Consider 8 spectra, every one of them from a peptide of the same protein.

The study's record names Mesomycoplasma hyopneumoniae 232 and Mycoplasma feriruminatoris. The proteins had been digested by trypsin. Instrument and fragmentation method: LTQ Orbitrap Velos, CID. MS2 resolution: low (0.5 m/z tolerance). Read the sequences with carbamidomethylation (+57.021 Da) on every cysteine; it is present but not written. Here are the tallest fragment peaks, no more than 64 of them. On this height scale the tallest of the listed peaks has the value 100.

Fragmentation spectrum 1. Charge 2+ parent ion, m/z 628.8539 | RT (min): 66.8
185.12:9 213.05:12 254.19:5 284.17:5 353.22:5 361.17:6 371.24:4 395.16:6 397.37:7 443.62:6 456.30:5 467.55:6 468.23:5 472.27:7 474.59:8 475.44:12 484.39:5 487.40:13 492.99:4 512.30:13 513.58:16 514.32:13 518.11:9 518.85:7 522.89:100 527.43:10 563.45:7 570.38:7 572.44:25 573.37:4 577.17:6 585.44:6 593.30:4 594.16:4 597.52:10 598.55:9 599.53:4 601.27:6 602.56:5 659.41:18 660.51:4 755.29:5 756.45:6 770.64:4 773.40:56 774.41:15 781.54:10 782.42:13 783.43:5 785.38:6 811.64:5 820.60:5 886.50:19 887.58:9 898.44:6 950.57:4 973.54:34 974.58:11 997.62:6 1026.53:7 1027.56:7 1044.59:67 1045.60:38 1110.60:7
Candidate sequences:
#1 LVASLNFDHLK - 0.99
Peak identities: a2 at 185.12, b2 at 213.05, b3 at 284.17, b4-H2O at 353.22, b4 at 371.24, y3 at 397.37, a5 at 456.30, b5 at 484.39, y8 2+ at 487.40, y4 at 512.30, y9 2+ at 522.89, a6 at 570.38, y10 2+ at 572.44, y5 at 659.41, y5 M+1 at 660.51, y6-NH3 at 756.45, y6 at 773.40, y6 M+1 at 774.41, y7 at 886.50, y7 M+1 at 887.58, y8 at 973.54, y8 M+1 at 974.58, b9 at 997.62, y9-H2O at 1026.53, y9-NH3 at 1027.56, y9 at 1044.59, y9 M+1 at 1045.60, b10 at 1110.60

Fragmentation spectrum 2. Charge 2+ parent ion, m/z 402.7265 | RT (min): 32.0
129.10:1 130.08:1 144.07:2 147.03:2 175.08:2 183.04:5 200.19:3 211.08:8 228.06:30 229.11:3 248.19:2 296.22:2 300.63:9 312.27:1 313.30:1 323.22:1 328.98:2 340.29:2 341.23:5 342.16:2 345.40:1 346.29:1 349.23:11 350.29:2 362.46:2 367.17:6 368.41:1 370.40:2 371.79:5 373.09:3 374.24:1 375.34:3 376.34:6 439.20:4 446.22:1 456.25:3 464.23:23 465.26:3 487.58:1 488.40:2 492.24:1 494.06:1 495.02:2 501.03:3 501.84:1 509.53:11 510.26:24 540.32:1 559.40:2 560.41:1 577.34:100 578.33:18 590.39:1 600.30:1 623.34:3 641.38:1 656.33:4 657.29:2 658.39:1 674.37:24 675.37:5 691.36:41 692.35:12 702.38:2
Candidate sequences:
#1 INLDTTK - 0.99
Peak identities: y1 at 147.03, a2 at 200.19, b2-NH3 at 211.08, b2 at 228.06, y2 at 248.19, b3 at 341.23, y3 at 349.23, y3 M+1 at 350.29, b4-NH3 at 439.20, b4 at 456.25, y4 at 464.23, y4 M+1 at 465.26, y5-H2O at 559.40, y5 at 577.34, y5 M+1 at 578.33, y6-NH3 at 674.37, y6-NH3 M+1 at 675.37, y6 at 691.36, y6 M+1 at 692.35

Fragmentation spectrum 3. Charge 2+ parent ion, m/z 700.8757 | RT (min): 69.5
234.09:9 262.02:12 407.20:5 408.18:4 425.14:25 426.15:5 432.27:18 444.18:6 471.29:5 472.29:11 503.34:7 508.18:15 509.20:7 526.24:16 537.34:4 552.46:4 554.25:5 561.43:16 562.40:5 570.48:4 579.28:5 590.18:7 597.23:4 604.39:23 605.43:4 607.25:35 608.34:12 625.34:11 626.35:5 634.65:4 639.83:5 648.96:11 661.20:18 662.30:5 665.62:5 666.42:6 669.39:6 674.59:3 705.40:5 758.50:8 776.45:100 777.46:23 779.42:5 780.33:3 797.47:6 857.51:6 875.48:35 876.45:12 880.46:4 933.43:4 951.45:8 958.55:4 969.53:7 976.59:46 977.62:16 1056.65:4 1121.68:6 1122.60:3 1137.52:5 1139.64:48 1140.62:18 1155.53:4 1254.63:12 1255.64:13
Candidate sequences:
#1 NFYTVATTASVVK - 0.99
Peak identities: a2 at 234.09, b2 at 262.02, b3-H2O at 407.20, b3 at 425.14, b3 M+1 at 426.15, y4 at 432.27, y5 at 503.34, b4-H2O at 508.18, b4 at 526.24, y11-H2O 2+ at 561.43, y11 2+ at 570.48, a5 at 597.23, y6 at 604.39, y6 M+1 at 605.43, b5-H2O at 607.25, b5 at 625.34, b5 M+1 at 626.35, y7 at 705.40, y8-H2O at 758.50, y8 at 776.45, y8 M+1 at 777.46, b7-H2O at 779.42, b7 at 797.47, y9-H2O at 857.51, y9 at 875.48, y9 M+1 at 876.45, b8-H2O at 880.46, b9-H2O at 951.45, y10-H2O at 958.55, b9 at 969.53, y10 at 976.59, y10 M+1 at 977.62, b10 at 1056.65, y11-H2O at 1121.68, b11-H2O at 1137.52, y11 at 1139.64, y11 M+1 at 1140.62, b11 at 1155.53, b12 at 1254.63

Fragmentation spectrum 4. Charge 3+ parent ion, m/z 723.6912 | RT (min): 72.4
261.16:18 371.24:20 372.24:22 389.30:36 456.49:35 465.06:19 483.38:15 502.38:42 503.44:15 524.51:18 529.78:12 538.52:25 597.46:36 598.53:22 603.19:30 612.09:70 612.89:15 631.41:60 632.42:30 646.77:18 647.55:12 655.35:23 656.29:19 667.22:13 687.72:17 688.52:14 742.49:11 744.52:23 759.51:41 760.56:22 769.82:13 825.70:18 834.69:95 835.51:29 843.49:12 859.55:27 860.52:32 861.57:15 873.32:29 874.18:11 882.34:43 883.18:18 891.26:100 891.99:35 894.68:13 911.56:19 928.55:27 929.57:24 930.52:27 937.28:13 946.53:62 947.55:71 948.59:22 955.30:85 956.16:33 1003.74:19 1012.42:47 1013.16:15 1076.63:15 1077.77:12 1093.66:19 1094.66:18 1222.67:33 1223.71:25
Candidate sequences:
#1 RVNINFDSFESTQELQNK - 0.99
Peak identities: y2 at 261.16, y3-H2O at 371.24, y3-NH3 at 372.24, y3 at 389.30, b4 at 483.38, y4 at 502.38, y4 M+1 at 503.44, b5 at 597.46, b10 2+ at 612.09, y5 at 631.41, y5 M+1 at 632.42, b11 2+ at 655.35, y6-NH3 at 742.49, b6 at 744.52, y6 at 759.51, y6 M+1 at 760.56, b13 2+ at 769.82, b14-H2O 2+ at 825.70, b14 2+ at 834.69, y7-NH3 at 843.49, b7 at 859.55, y7 at 860.52, y7 M+1 at 861.57, b15 2+ at 891.26, b8-H2O at 928.55, y8-NH3 at 930.52, b8 at 946.53, y8 at 947.55, y8 M+1 at 948.59, b16 2+ at 955.30, b17 2+ at 1012.42, y9 at 1076.63, y9 M+1 at 1077.77, b9 at 1093.66, b10 at 1222.67

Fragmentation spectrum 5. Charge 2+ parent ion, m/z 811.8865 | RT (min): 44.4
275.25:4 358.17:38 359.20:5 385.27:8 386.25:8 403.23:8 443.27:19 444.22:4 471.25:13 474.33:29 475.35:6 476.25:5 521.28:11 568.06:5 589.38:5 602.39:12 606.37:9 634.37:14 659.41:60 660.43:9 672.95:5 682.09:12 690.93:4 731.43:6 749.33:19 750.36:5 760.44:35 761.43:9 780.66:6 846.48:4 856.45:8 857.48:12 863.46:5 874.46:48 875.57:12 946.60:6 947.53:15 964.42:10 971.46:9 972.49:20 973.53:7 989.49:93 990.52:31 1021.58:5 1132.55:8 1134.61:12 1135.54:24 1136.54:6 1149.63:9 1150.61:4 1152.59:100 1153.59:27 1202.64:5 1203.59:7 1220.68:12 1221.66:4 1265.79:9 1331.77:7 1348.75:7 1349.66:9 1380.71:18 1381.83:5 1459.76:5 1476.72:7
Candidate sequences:
#1 LEDIYDNTGQAQQK - 0.99
Peak identities: y2 at 275.25, b3 at 358.17, b3 M+1 at 359.20, y3-H2O at 385.27, y3-NH3 at 386.25, y3 at 403.23, a4 at 443.27, b4 at 471.25, y4 at 474.33, y4 M+1 at 475.35, y5 at 602.39, a5 at 606.37, b5 at 634.37, y6 at 659.41, y6 M+1 at 660.43, y12-H2O 2+ at 682.09, y12 2+ at 690.93, b6-H2O at 731.43, b6 at 749.33, b6 M+1 at 750.36, y7 at 760.44, y7 M+1 at 761.43, b7-NH3 at 846.48, y8-H2O at 856.45, y8-NH3 at 857.48, b7 at 863.46, y8 at 874.46, y8 M+1 at 875.57, b8-H2O at 946.60, b8-NH3 at 947.53, b8 at 964.42, y9-H2O at 971.46, y9-NH3 at 972.49, y9-NH3 M+1 at 973.53, y9 at 989.49, y9 M+1 at 990.52, b9 at 1021.58, b10-NH3 at 1132.55, y10-H2O at 1134.61, y10-NH3 at 1135.54, y10-NH3 M+1 at 1136.54, b10 at 1149.63, b10 M+1 at 1150.61, y10 at 1152.59, y10 M+1 at 1153.59, b11-H2O at 1202.64, b11-NH3 at 1203.59, b11 at 1220.68, b11 M+1 at 1221.66, y11 at 1265.79, b12-NH3 at 1331.77, b12 at 1348.75, y12 at 1380.71, y12 M+1 at 1381.83, b13-NH3 at 1459.76, b13 at 1476.72

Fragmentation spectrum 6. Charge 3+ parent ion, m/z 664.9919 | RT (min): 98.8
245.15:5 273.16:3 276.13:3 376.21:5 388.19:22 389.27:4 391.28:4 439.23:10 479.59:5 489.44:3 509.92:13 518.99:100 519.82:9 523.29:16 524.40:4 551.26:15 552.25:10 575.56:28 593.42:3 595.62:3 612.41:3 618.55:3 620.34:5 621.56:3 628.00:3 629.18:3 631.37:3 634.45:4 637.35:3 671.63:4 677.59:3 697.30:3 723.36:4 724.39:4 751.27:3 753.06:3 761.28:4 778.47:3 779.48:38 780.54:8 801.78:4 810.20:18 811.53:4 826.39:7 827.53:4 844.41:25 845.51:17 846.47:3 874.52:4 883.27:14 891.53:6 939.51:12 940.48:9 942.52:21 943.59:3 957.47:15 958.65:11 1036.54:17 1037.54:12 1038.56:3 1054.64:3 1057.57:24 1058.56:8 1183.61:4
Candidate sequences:
#1 VEYTFGFLPESAYLNDK - 0.99
Peak identities: y3 at 376.21, y9-H2O 2+ at 509.92, y9 2+ at 518.99, y10 2+ at 575.56, y12 2+ at 677.59, b6 at 697.30, y6 at 723.36, b13 2+ at 753.06, b7-H2O at 826.39, b7-H2O M+1 at 827.53, b7 at 844.41, b7 M+1 at 845.51, y15 2+ at 883.27, y8 at 939.51, y8 M+1 at 940.48, b8 at 957.47, b8 M+1 at 958.65, y9 at 1036.54, y9 M+1 at 1037.54, b9 at 1054.64, b10 at 1183.61

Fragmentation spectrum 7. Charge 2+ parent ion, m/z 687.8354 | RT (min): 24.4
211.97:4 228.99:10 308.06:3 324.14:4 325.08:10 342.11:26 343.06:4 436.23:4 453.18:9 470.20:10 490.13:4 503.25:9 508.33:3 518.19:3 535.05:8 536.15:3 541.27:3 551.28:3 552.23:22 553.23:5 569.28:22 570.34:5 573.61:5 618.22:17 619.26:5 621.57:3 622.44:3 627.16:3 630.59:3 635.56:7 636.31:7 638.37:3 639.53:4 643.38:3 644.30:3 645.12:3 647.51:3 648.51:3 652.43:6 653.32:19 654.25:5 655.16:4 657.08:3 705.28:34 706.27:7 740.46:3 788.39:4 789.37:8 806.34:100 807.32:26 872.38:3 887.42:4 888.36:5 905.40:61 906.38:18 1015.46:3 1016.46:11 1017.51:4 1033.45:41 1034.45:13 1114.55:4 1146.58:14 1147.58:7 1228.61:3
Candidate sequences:
#1 NNLQVTSDNQNK - 0.99
Peak identities: b2-NH3 at 211.97, b2 at 228.99, b3-H2O at 324.14, b3-NH3 at 325.08, b3 at 342.11, b4-NH3 at 453.18, b4 at 470.20, y4 at 503.25, a5 at 541.27, b5-H2O at 551.28, b5-NH3 at 552.23, b5-NH3 M+1 at 553.23, b5 at 569.28, b5 M+1 at 570.34, y5 at 618.22, y5 M+1 at 619.26, b6-H2O at 652.43, b6-NH3 at 653.32, b6-NH3 M+1 at 654.25, y6 at 705.28, y6 M+1 at 706.27, y7-H2O at 788.39, y7-NH3 at 789.37, y7 at 806.34, y7 M+1 at 807.32, b8 at 872.38, y8-H2O at 887.42, y8-NH3 at 888.36, y8 at 905.40, y8 M+1 at 906.38, y9-H2O at 1015.46, y9-NH3 at 1016.46, y9-NH3 M+1 at 1017.51, y9 at 1033.45, y9 M+1 at 1034.45, b10 at 1114.55, y10 at 1146.58, y10 M+1 at 1147.58, b11 at 1228.61

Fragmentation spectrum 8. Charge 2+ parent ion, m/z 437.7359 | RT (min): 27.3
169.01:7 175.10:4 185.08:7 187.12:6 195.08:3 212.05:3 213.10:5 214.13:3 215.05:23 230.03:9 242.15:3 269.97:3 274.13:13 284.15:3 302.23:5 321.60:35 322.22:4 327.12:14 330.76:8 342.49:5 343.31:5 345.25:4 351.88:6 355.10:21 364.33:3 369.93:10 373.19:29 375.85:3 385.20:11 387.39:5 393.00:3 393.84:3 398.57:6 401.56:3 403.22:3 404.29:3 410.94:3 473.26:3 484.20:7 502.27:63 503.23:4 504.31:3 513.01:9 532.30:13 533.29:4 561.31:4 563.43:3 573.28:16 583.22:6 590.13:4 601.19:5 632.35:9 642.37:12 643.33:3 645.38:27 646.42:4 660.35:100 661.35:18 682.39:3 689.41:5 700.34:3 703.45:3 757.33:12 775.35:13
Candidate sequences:
#1 VDSAEVVR - 0.99
Peak identities: y1 at 175.10, a2 at 187.12, b2 at 215.05, y2 or a3 at 274.13, b3-H2O at 284.15, b3 at 302.23, y6-H2O 2+ at 321.60, y6 2+ at 330.76, b4-H2O at 355.10, y3 at 373.19, y4 at 502.27, y4 M+1 at 503.23, y5 at 573.28, b6-H2O at 583.22, b6 at 601.19, y6-H2O at 642.37, y6 at 660.35, y6 M+1 at 661.35, b7-H2O at 682.39, b7 at 700.34, y7-H2O at 757.33, y7 at 775.35

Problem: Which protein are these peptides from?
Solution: DUF1410 domain-containing protein (mhp447, Q600K8, Mesomycoplasma hyopneumoniae).